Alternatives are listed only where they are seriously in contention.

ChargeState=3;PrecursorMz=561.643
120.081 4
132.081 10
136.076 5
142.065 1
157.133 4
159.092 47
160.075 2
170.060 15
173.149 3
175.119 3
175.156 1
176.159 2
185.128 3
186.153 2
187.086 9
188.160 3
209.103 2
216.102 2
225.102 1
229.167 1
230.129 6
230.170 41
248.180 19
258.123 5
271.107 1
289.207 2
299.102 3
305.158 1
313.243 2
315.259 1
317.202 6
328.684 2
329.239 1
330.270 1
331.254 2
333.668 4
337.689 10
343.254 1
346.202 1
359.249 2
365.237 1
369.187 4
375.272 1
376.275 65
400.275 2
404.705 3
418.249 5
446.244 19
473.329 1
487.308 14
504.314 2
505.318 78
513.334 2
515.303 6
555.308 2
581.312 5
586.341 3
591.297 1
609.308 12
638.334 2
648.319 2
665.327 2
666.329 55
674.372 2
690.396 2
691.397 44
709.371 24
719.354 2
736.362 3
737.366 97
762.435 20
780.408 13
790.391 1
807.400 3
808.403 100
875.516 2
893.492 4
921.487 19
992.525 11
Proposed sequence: [TMT6plex]-SEYGAALAWEK[TMT6plex]
Conf.: 0.99
Calculated mass: 1681.9081 Da; Protein: Complement component C6 (C6, P13671); Protein positions: 449-459; Protein's organism: Homo sapiens; Order not shown by the fragments: none
Fragment assignments: {"136.076": "Y immonium", "157.133": "int. AL-CO", "159.092": "W immonium", "185.128": "int. AL", "230.129": "int. AW-CO", "230.170": "intact tag", "258.123": "int. AW", "289.207": "a1", "317.202": "b1", "337.689": "y3-NH3++", "346.202": "y3++", "359.249": "y1-NH3", "376.275": "y1", "418.249": "a2", "446.244": "b2", "487.308": "y2-H2O", "505.318": "y2", "581.312": "a3", "591.297": "b3-H2O", "609.308": "b3", "638.334": "a4", "648.319": "b4-H2O", "666.329": "b4", "674.372": "y3-NH3", "691.397": "y3", "709.371": "a5", "719.354": "b5-H2O", "737.366": "b5", "762.435": "y4", "780.408": "a6", "790.391": "b6-H2O", "808.403": "b6", "875.516": "y5", "893.492": "a7", "921.487": "b7", "992.525": "b8"}

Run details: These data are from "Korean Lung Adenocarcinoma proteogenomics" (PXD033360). The sample derives from Homo sapiens. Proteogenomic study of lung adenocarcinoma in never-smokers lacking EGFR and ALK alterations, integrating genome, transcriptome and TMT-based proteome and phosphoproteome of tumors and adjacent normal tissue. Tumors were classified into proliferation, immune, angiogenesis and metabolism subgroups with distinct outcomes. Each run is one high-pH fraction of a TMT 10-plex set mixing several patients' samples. The sample: material: lung tissue; clinical group: never-smoker lung adenocarcinoma without EGFR or ALK alteration; extract: tryptic peptides, high-pH reversed-phase fraction, global proteome; fraction: 19. Enzyme: trypsin. Setup: Q Exactive, HCD.